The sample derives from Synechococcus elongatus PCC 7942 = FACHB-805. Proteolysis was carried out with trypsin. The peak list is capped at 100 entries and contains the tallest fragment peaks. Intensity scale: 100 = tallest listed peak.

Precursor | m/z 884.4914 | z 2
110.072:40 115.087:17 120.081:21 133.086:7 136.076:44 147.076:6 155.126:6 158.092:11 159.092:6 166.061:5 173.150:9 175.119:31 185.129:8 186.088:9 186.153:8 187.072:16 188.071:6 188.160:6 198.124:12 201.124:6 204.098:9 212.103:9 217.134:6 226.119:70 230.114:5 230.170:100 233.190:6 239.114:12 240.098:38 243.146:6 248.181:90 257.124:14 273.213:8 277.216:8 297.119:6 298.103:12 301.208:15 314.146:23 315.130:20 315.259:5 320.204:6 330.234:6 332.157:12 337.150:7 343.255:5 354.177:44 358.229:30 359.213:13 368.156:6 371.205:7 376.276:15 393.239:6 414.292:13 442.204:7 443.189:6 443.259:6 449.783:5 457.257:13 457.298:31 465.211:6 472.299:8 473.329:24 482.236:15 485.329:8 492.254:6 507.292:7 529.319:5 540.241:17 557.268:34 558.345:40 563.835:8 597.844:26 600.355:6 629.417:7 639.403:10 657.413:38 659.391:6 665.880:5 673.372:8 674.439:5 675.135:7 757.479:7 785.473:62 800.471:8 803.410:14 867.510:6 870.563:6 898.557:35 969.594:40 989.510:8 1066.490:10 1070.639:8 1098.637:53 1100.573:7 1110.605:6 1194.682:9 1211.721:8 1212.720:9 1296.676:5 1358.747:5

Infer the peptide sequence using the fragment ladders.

Neutral mass 1766.968 Da (precursor m/z 884.4914, 2+).

The y ladder begins at 19.018 (water plus a proton) and is read from the C-terminus:
y2 204.098: +185.080 = a gap consistent with A + N, or G + Q
y3 332.157: +128.059 = Q
y5 557.268: +225.111 = a gap consistent with P + Q
Difference between MH+ and the last y ion: 1210.71 = a stretch of undetermined residues

b series, read from the N-terminus, beginning at a proton (1.007):
b1 358.229: +357.222 = Q with the terminal +229.16
b2 457.298: +99.069 = V
b3 558.345: +101.047 = T
b4 657.413: +99.068 = V
b5 785.473: +128.060 = Q
b6 898.557: +113.084 = L/I
b7 969.594: +71.037 = A
b8 1098.637: +129.043 = E
b9 1211.721: +113.084 = L/I

These singly charged ions give only part of the sequence: (tmt)-QVTVQLAEL(225.111 Da)Q(185.080 Da). Any L could be I.

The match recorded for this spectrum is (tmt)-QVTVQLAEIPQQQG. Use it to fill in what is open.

225.111 = PQ (calculated 225.111)
185.080 = QG (calculated 185.080)
Peptide mass: 1766.973 Da (calculated).

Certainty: very strong, 99%
Matched peaks:
- 186.088: y2-H2O+
- 187.072: y2-NH3+
- 204.098: y2+
- 230.170: cleaved tag
- 314.146: y3-H2O+
- 315.130: y3-NH3+
- 330.234: a1+
- 332.157: y3+
- 354.177: PQQ internal
- 358.229: b1+
- 442.204: y4-H2O+
- 443.189: y4-NH3+
- 457.298: b2+
- 482.236: PQQQ internal
- 540.241: y5-NH3+
- 557.268: y5+
- 558.345: b3+
- 629.417: a4+
- 639.403: b4-H2O+
- 657.413: b4+
- 757.479: a5+
- 785.473: b5+
- 870.563: a6+
- 898.557: b6+
- 969.594: b7+
- 1070.639: a8+
- 1098.637: b8+
- 1211.721: b9+
- 1212.720: b9+ isotope